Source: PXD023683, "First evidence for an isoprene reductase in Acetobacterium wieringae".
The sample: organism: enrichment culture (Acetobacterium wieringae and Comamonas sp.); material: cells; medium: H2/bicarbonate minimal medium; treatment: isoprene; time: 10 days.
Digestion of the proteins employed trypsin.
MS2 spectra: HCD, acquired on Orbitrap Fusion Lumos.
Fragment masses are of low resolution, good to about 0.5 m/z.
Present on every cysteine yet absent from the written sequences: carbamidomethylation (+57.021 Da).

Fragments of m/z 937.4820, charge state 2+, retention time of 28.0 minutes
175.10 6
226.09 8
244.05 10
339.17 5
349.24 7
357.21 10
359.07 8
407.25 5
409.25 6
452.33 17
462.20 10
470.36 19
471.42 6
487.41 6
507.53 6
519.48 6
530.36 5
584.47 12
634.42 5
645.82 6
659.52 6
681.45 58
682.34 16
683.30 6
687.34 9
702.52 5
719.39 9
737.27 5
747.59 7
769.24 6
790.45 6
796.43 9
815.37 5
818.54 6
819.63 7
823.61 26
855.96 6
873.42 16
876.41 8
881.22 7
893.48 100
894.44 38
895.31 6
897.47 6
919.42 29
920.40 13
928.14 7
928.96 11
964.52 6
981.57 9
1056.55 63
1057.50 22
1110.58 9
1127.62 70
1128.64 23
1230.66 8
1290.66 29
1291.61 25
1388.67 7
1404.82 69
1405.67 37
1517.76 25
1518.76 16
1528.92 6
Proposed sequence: IDKLNYAYPDGHQAIR
ID confidence: 99%
Modified residues: none | Formula: C84H128N24O25 | Theoretical neutral mass: 1872.9482 Da | Precursor error: +0.6 ppm | Matched intensity: 76% | Neutral mass: 1872.949 Da
Fragment matches:
175.10 6 y1+
226.09 8 unassigned
244.05 10 unassigned
339.17 5 b3-H2O+
349.24 7 unassigned
357.21 10 b3+
359.07 8 unassigned
407.25 5 unassigned
409.25 6 unassigned
452.33 17 b4-H2O+
462.20 10 unassigned
470.36 19 b4+
471.42 6 b4+ isotope
487.41 6 y4+
507.53 6 unassigned
519.48 6 unassigned
530.36 5 unassigned
584.47 12 b5+
634.42 5 unassigned
645.82 6 y11++
659.52 6 unassigned
681.45 58 y6+
682.34 16 y6+ isotope
683.30 6 unassigned
687.34 9 unassigned
702.52 5 unassigned
719.39 9 a6+
737.27 5 unassigned
747.59 7 b6+
769.24 6 unassigned
790.45 6 a7+
796.43 9 y7+
815.37 5 unassigned
818.54 6 b7+
819.63 7 unassigned
823.61 26 y14++
855.96 6 unassigned
873.42 16 unassigned
876.41 8 y8-NH3+
881.22 7 y15++
893.48 100 y8+
894.44 38 y8+ isotope
895.31 6 unassigned
897.47 6 unassigned
919.42 29 unassigned
920.40 13 unassigned
928.14 7 unassigned
928.96 11 unassigned
964.52 6 b8-NH3+
981.57 9 b8+
1056.55 63 y9+
1057.50 22 y9+ isotope
1110.58 9 y10-NH3+
1127.62 70 y10+
1128.64 23 y10+ isotope
1230.66 8 unassigned
1290.66 29 y11+
1291.61 25 y11+ isotope
1388.67 7 unassigned
1404.82 69 y12+
1405.67 37 y12+ isotope
1517.76 25 y13+
1518.76 16 y13+ isotope
1528.92 6 unassigned